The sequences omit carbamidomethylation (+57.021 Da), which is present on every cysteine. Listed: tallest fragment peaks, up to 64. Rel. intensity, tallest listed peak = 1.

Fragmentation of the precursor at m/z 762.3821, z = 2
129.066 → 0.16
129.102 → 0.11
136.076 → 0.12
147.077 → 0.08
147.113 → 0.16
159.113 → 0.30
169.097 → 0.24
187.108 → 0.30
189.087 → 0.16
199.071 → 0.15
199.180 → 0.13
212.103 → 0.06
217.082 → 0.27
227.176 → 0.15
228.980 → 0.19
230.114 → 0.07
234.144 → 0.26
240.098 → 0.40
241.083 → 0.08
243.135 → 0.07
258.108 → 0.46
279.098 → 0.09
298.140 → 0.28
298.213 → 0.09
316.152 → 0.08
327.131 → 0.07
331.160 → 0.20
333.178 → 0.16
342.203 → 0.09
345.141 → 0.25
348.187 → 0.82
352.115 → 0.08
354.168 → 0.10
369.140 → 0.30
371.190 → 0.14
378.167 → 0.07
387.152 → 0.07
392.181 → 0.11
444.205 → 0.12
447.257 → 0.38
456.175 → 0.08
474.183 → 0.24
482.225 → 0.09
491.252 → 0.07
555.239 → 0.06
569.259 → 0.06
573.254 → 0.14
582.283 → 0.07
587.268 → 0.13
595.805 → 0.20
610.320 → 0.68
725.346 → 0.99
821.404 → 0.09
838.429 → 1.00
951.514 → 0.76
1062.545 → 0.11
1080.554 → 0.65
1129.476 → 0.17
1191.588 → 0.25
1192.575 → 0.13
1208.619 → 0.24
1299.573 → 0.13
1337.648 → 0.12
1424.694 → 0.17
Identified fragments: y7 (838.43) | y6 (725.35) | y3 (348.19) | y8 (951.51) | y5 (610.32) | y9 (1080.55) | internal-EQ (258.11) | internal-EQ-H2O (240.10) | y4 (447.26) | b2 (187.11) | internal-EQE-H2O (369.14) | a2 (159.11) | b3-H2O (298.14) | internal-SE (217.08) | y2 (234.14) | y10-NH3 (1191.59) | internal-SEQ (345.14) | b2-H2O (169.10) | internal-SEQE (474.18) | y10 (1208.62) | y3-NH3 (331.16) | y10-H2O^2+ (595.81) | y12 (1424.69) | y1 (147.11) | internal-SE-CO (189.09) | internal-SE-H2O (199.07) | internal-LL (227.18) | b5 (573.25) | internal-QEL (371.19) | internal-LL-CO (199.18) | b4 (444.21) | y11 (1337.65) | imm(Y) (136.08) | internal-LDY (392.18) | y1-H2O (129.10) | y9-H2O (1062.55) | y6-H2O^2+ (354.17) | internal-LLD (342.20) | y7-NH3 (821.40) | internal-DY (279.10) | b3 (316.15) | internal-EQ-CO (230.11) | internal-EL (243.14) | internal-SEQ-H2O (327.13) | internal-EQE (387.15) | internal-LDYV (491.25) | internal-DYV (378.17) | b5-H2O (555.24)
Best match: VSEQELLDYVNSK, probability 0.99
PTMs: none | Matched intensity: 87%

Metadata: The sample: organism: Metallosphaera javensis; material: whole cells; treatment: none (host monoculture). Enzyme used for proteolysis: trypsin. Recorded with HCD fragmentation (instrument: Orbitrap Exploris 480).